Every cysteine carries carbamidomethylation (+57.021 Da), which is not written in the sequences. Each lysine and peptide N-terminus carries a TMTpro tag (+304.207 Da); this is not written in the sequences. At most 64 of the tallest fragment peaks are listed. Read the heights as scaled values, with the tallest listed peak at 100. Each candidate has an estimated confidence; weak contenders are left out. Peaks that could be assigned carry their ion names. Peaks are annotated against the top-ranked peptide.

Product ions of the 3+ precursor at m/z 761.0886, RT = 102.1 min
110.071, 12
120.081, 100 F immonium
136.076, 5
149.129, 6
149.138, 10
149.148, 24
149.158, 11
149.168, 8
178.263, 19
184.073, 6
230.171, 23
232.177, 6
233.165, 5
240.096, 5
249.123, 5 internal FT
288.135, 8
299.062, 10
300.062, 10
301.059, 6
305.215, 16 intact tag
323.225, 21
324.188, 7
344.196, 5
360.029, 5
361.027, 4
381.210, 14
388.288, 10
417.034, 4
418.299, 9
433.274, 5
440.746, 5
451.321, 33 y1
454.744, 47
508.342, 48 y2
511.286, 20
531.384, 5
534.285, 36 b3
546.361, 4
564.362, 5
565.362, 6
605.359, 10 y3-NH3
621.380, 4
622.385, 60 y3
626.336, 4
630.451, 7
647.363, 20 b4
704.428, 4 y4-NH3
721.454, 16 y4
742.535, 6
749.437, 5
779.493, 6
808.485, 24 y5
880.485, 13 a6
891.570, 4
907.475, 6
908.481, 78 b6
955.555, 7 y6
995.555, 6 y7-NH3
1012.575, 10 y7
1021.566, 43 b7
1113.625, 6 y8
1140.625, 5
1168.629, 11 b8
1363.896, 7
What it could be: {"GGDINFLFTGFSVNGK": "99%"}
Modifications: only the fixed ones; Calculated monoisotopic mass: 2280.2400 Da; Error: +1.8 ppm; Matched intensity: 57%; Backbone bonds with an ion: 12 of 15; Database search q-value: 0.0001; Neutral mass: 2280.244 Da

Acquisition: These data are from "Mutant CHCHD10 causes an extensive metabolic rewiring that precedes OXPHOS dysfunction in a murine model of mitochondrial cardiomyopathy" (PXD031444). The material is from Mus musculus. Sample details: material: heart. The sample was digested using trypsin. Precursors were fragmented using HCD; instrument: Orbitrap Fusion Lumos.